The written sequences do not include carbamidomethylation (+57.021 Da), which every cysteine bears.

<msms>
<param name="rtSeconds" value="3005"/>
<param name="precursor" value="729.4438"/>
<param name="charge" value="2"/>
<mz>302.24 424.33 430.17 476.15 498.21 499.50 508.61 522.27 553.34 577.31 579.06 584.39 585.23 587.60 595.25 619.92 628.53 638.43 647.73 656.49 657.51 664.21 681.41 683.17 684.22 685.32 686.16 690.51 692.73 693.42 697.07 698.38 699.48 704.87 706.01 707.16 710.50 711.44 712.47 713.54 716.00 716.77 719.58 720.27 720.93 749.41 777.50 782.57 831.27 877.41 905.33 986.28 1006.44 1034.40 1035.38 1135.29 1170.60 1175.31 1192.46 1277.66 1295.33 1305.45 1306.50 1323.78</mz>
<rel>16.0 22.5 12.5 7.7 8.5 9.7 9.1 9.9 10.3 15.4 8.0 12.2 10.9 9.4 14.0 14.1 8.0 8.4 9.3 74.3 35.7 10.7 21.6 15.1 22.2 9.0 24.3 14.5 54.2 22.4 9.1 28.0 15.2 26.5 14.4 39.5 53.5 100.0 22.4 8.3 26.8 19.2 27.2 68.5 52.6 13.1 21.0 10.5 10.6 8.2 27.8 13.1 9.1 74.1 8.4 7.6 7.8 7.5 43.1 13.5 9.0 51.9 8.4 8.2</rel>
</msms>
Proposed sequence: R[Label:13C(6)]LTVTSLQETGLK[Label:13C(6)]
Probability correct: 99%
Alternative assignments: nothing close
Modifications: a heavy SILAC label on R1 and a heavy SILAC label on K13
Elemental formula: C50[13C]12H112N18O21
Monoisotopic mass: 1456.8652 Da
Mass error: +5.4 ppm
Explained intensity: 30%
Bonds covered: 9 of 12
From protein: Filamin-C (Flnc, Q8VHX6)
Protein's organism: Mus musculus
Order not fixed by the main ion series: R1-V4
Ions assigned:
1034.40 b9
720.27 prec-H2O++
1305.45 b12
1192.46 b11
905.33 b8
424.33 y4
681.41 y6
777.50 b7
577.31 b5
1277.66 y12-H2O or a12
664.21 b6
553.34 y5
1035.38 b9 13C
1306.50 b12 13C
476.15 b4
1135.29 b10
1175.31 b11-NH3

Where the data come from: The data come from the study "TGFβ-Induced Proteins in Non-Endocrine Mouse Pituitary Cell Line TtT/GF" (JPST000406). The sample comes from Mus musculus. Sample conditions: strain: TtT/GF; material: cultured cells; silac mix: vehicle (light) and TGFβ (heavy); fraction: fraction 19. The proteins were cleaved with trypsin. The mass spectrometer used for acquisition was LTQ Orbitrap. Low-resolution MS/MS; allow 0.5 m/z on fragment masses.